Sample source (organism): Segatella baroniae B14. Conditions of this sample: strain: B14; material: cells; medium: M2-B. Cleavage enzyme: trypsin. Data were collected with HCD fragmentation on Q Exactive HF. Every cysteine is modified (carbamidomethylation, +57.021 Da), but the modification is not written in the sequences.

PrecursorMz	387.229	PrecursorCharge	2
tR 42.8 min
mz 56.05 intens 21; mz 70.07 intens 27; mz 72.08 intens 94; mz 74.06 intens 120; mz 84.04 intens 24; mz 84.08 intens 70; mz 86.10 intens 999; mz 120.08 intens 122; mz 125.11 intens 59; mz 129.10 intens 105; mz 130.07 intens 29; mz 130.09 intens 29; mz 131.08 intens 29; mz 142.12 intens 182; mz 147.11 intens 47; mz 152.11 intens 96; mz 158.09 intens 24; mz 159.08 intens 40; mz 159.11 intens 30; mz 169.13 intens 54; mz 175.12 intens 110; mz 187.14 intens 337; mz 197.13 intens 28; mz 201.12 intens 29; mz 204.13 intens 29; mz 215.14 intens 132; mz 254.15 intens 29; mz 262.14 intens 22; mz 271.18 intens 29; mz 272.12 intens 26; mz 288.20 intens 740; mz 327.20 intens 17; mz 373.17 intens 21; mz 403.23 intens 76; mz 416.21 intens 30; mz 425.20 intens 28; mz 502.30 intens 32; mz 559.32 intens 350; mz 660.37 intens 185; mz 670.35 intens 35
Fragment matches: Imm-V 72.08, Imm-T 74.06, Imm-L/I 86.10, internal-TG-CO 131.08, y1-NH3 158.09, internal-TG 159.08, y1 175.12, a2 187.14, b2-H2O 197.13, b2 215.14, b3-H2O 254.15, y2-NH3 271.18, internal-GVD 272.12, y2 288.20, internal-TGVD 373.17, y3 403.23, y4 502.30, y5 559.32, y6 660.37
Best hit: LTGVDIR
Confidence: very strong
Molecular formula: C33H60N10O11; Monoisotopic mass: 772.4443 Da; Intensity explained: 76%; Backbone bonds with an ion: 6 of 6; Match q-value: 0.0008; Protein match: Putative membrane protein (PBR_2390, D8DUB4); Protein positions: 144-150; Protein's organism: Segatella baroniae; Measured neutral mass: 772.443 Da; Residues the ladder does not order: none